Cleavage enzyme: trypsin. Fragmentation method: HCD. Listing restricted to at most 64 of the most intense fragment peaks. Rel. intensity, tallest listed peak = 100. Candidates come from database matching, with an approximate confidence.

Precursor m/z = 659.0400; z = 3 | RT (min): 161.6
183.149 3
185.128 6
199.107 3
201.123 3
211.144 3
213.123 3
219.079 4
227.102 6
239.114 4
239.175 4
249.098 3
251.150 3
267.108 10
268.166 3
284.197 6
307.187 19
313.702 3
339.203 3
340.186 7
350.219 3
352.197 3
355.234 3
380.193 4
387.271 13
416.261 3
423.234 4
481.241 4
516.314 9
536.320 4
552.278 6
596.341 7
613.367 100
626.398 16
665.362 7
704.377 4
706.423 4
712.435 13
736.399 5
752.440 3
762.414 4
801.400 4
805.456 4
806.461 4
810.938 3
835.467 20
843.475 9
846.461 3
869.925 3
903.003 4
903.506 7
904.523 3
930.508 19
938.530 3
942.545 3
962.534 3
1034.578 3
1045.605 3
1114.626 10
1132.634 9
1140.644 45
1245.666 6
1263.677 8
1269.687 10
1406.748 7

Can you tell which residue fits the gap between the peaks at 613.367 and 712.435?
The gap amounts to 99.068; the matching residue is valine (V) at residue mass 99.068.

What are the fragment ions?
387.271,y3
516.314,y4
613.367,y5
307.187,y5++
712.435,y6
843.475,y7
930.508,y8
1140.644,y10
1269.687,y11
1406.748,y12
810.938,y14++
846.461,y15++
903.003,y16++
938.530,y17++
284.197,b3
355.234,b4
706.423,b7
835.467,b8
1045.605,b10
1132.634,b11
1263.677,b12
596.341,y5-NH3
1114.626,b11-H2O
1245.666,b12-H2O
183.149,PL-CO internal
185.128,AL internal
199.107,EP-CO internal
201.123,LS internal
211.144,PL internal
219.079,SM internal
227.102,EP internal
239.114,HE-CO internal
249.098,HE-H2O internal
251.150,IH internal
267.108,HE internal
340.186,EPL internal
352.197,TIH internal
380.193,IHE internal
423.234,ATIH internal
481.241,TIHE internal
903.506,y16++ isotope

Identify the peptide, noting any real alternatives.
{"VALATIHEPLSMVPELVR": "very high"}
Another precursor seems to contribute: LVHINEVVQDSLPILQR, 3+, precursor 658.38. Ions: b3 350.219, y3 416.261, y5 626.398, b7 805.456, b8 904.523